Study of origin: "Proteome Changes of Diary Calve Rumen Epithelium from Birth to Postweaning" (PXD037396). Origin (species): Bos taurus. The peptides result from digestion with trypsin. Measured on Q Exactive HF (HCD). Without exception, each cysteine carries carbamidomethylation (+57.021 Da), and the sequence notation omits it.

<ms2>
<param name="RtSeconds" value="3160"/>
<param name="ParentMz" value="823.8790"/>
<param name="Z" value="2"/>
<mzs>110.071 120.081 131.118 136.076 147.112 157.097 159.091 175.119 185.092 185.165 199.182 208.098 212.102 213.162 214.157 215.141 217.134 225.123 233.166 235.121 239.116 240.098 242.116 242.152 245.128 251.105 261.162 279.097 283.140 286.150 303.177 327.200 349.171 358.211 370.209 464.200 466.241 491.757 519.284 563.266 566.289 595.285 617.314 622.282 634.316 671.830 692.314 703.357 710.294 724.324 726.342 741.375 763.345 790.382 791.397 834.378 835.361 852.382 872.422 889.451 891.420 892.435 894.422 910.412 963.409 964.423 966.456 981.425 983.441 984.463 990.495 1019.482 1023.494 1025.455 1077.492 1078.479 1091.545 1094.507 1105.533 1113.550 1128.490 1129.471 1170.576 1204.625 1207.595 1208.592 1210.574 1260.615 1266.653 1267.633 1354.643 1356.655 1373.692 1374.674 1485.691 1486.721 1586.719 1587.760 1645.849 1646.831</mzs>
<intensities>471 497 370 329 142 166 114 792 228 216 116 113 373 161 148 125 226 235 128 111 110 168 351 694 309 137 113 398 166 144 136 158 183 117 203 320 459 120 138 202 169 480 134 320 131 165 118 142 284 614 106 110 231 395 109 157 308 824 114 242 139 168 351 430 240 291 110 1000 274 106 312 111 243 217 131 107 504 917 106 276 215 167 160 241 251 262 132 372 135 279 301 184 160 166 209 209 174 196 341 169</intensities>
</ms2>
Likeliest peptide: YDTPFIFAEVN[Deamidated]SDK
Probability correct: 0.99
PTMs: deamidation on N11 | Chemical formula: C76H107N15O26 | Error: -4.7 ppm | Explained intensity: 15% | Bond coverage: 11 of 13 | Source protein: Protein-glutamine gamma-glutamyltransferase K (TGM1, F1MBB7) | Position in protein: 520-533 | Species: Bos taurus
Explained peaks: 120.081 = Imm-F, 136.076 = Imm-Y, 147.112 = y1, 251.105 = a2, 279.097 = b2, 349.171 = y3, 464.200 = y4, 563.266 = y5, 634.316 = y11^2+, 692.314 = y6, 763.345 = y7, 910.412 = y8, 1023.494 = y9, 1170.576 = y10, 1267.633 = y11